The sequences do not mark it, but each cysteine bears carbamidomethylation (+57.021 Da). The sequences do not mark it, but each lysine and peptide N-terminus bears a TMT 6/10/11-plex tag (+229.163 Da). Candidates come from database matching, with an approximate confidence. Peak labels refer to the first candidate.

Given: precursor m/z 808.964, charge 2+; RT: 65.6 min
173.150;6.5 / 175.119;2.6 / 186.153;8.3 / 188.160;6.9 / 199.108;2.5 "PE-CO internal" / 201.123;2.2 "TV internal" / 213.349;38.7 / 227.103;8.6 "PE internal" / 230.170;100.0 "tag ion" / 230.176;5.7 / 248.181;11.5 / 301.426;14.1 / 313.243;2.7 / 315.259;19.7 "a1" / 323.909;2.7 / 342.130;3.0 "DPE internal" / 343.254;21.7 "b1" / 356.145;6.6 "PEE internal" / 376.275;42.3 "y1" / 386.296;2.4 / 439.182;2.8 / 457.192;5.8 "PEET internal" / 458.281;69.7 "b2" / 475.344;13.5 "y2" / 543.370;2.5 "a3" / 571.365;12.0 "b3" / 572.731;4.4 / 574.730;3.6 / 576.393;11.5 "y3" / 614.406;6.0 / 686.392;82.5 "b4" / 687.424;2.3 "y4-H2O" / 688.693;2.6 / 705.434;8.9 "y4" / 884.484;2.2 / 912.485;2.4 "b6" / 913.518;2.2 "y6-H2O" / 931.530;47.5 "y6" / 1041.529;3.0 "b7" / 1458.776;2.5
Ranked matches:
1. IDIDPEETVK	0.99
Monoisotopic mass: 1615.9074 Da
Intensity explained: 79%
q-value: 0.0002
Species: Mus musculus
Observed mass: 1615.913 Da
Residues the ladder does not order: P5-E6

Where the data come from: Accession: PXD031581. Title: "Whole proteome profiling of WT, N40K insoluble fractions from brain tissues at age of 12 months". Taxonomy: Mus musculus. Hippocampus extracted with RIPA; insoluble pellet in 8 M urea/2% SDS, in-gel digestion, TMT labeling, basic pH RP-HPLC into 80 fractions, 2.5 h C18 nanoLC gradient, Q Exactive HF data-dependent MS/MS. Sample conditions: run type: fraction series; material: hippocampus; time: 12 months of age; extract: RIPA-insoluble fraction (8 M urea, 2% SDS); tmt mix: wild type and N40K transgenic; fraction: 30. Protease: trypsin. Mass spectrometer: Q Exactive HF. Fragmentation method: HCD.